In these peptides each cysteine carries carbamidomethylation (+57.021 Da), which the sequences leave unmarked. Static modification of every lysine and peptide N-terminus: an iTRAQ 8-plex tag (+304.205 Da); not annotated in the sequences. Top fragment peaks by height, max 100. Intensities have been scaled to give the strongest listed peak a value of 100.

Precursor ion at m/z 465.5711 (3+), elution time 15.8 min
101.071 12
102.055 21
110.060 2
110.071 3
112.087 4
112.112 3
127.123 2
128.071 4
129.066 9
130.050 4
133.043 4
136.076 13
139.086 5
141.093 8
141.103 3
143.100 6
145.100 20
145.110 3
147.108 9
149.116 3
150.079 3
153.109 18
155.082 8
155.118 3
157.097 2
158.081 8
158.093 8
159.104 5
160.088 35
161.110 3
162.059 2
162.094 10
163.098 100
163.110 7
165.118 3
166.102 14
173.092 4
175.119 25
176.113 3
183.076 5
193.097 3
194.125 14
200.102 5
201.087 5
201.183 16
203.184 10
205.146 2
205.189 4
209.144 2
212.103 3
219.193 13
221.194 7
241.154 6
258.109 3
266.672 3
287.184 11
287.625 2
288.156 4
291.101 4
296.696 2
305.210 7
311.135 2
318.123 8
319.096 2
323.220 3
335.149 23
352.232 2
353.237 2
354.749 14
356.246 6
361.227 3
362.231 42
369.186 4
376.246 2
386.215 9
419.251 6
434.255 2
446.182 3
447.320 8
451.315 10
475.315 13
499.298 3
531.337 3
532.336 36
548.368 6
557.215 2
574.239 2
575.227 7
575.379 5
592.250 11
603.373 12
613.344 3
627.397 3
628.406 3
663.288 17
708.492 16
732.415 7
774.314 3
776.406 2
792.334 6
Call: GLGAEAQECR
Conf.: confident
Other possibilities: none close
Modified residues: only the fixed ones
Theoretical neutral mass: 1393.6927 Da
Bond coverage: 8 of 9
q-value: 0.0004
Protein's organism: Microcystis aeruginosa
Stretches of unproven order: Q7-E8
Peak assignments: 101.071: imm Q; 102.055: imm E; 112.087: imm R-NH3; 133.043: imm C(cam); 158.093: y1-NH3; 175.119: y1; 258.109: internal-GAE; 287.625: y4-H2O 2+; 305.210: cleaved tag; 318.123: y2-NH3; 335.149: y2; 362.231: b1; 446.182: y3-H2O; 447.320: a2; 475.315: b2; 532.336: b3; 574.239: y4-H2O; 575.227: y4-NH3; 575.379: a4; 592.250: y4; 603.373: b4; 663.288: y5; 732.415: b5; 774.314: y6-H2O; 792.334: y6

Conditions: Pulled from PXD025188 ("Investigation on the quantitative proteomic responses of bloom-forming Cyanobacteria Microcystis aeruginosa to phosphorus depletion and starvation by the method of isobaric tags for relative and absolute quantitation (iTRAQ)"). Organism(s): Microcystis aeruginosa. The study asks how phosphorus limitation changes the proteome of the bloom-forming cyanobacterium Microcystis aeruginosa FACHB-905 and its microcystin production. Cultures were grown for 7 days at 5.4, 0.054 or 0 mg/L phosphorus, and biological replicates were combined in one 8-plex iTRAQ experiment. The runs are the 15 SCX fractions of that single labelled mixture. Sample details: strain: FACHB-905; material: cells; medium: BG-11 with varied phosphorus; time: 7 days; mixed conditions: phosphorus 5.4 mg/L (2 replicates), 0.054 mg/L (3 replicates), 0 mg/L (3 replicates); fraction: SCX fraction 5. Digest: trypsin. MS/MS on Q Exactive HF, fragmentation by HCD.